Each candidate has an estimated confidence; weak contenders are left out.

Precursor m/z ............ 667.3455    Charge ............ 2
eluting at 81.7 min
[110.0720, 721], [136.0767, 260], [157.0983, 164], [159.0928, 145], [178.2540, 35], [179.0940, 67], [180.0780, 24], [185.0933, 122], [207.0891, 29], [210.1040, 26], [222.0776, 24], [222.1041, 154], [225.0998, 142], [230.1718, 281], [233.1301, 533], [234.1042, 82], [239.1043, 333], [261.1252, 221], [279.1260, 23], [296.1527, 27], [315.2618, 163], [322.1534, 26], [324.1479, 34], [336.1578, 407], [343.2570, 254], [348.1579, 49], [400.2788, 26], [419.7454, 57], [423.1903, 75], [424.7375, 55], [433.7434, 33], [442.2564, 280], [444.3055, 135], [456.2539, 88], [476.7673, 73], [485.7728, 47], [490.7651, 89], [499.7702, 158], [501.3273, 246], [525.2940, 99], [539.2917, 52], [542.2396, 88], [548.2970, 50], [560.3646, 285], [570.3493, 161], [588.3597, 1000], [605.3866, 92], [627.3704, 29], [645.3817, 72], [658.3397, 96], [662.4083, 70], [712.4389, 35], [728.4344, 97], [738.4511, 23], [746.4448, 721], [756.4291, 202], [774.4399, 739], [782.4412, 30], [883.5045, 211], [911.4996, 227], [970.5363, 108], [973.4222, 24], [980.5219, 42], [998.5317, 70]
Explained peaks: 239.10 is y2 +YG | 336.16 is y3 +P | 423.19 is y4 +S | 343.26 is b1 +[TMT6plex]-I | 444.31 is b2 +T | 501.33 is b3 +G | 588.36 is b4 +S | 774.44 is b5 +W | 911.50 is b6 +H | 456.25 is b6++ | 998.53 is b7 +S | 499.77 is b7++ | 548.30 is b8++ +P | 542.24 is y5-H2O | 973.42 is y9-H2O | 570.35 is b4-H2O | 756.43 is b5-H2O | 980.52 is b7-H2O | 490.77 is b7-H2O++ | 539.29 is b8-H2O++ | 315.26 is a1 | 560.36 is a4 | 746.44 is a5 | 883.50 is a6 | 970.54 is a7 | 658.34 is p-H2O++ | 157.10 is int. SP-CO | 185.09 is int. SP | 207.09 is int. HS-H2O | 225.10 is int. HS | 233.13 is int. PY-CO | 261.13 is int. PY | 296.15 is int. WH-CO | 322.15 is int. HSP | 324.15 is int. WH | 348.16 is int. SPY | 110.07 is imm(H) | 136.08 is imm(Y) | 159.09 is imm(W) | 230.17 is intact tag
Likeliest peptide: [TMT6plex]-ITGSWHSPYG
Confidence: 99%
Theoretical neutral mass: 1332.6665 Da
Error: +7.4 ppm
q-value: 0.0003
Source protein: Extracellular solute-binding protein family 5 (Dhaf_3016, B8FZX8)
Location: 525-534
Measured neutral mass: 1332.676 Da
Residues whose order the peaks leave open: Y9-G10

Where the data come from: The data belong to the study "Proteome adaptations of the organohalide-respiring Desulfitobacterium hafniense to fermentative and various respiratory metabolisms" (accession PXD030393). Sample source (organism): Desulfitobacterium hafniense DCB-2. Sample details: strain: DCB-2; material: cells; extract: OFF-Gel peptide fraction; fraction: 10. The proteins had been digested by trypsin. Acquired on Orbitrap Fusion Lumos with HCD.